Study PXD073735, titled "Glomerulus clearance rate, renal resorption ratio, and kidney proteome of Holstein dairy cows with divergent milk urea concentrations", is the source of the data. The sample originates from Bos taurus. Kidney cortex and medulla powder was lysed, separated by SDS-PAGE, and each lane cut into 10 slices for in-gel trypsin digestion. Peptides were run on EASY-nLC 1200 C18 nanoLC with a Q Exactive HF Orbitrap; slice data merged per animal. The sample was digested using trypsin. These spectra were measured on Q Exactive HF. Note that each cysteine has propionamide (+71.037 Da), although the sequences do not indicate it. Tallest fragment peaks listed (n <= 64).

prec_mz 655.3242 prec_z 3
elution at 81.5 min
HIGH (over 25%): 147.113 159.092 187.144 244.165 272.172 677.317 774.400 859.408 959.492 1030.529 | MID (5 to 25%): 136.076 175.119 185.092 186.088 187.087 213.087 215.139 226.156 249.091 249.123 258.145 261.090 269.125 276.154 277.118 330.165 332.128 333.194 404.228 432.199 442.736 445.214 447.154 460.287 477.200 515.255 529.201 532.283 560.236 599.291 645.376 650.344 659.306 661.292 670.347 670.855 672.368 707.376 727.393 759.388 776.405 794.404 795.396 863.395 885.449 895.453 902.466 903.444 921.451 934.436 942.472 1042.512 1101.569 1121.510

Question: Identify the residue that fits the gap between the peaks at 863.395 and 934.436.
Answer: The separation is 71.041, consistent with alanine (A) at residue mass 71.037.

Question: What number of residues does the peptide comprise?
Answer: The peptide is 17 residues long.

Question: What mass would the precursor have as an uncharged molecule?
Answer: 1962.951 Da, from (m/z − 1.00728) × 3.

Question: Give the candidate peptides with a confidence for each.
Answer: TM[Oxidation]LDSLWAAGQELQAWK (prob. 0.99)

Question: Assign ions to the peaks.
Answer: 147.113 is y1, 159.092 is imm W, 185.092 is b2-CH4SO, 249.091 is b2, 333.194 is y2, 404.228 is y3, 442.736 is y7-H2O++, 477.200 is b4, 515.255 is y4-NH3, 532.283 is y4, 645.376 is y5, 659.306 is b6-H2O, 677.317 is b6, 774.400 is y6, 863.395 is b7, 885.449 is y7-NH3, 902.466 is y7, 934.436 is b8, 942.472 is y8-NH3, 959.492 is y8, 1030.529 is y9, 1101.569 is y10

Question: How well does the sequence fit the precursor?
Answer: Since the calculated m/z is 655.3243, the error works out to -0.1 ppm.

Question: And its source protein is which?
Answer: Triokinase/FMN cyclase (TKFC, Q58DK4), residues 494 to 510.

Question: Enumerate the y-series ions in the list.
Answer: y1, y2, y3, y4, y5, y6, y7, y8, y9 and y10.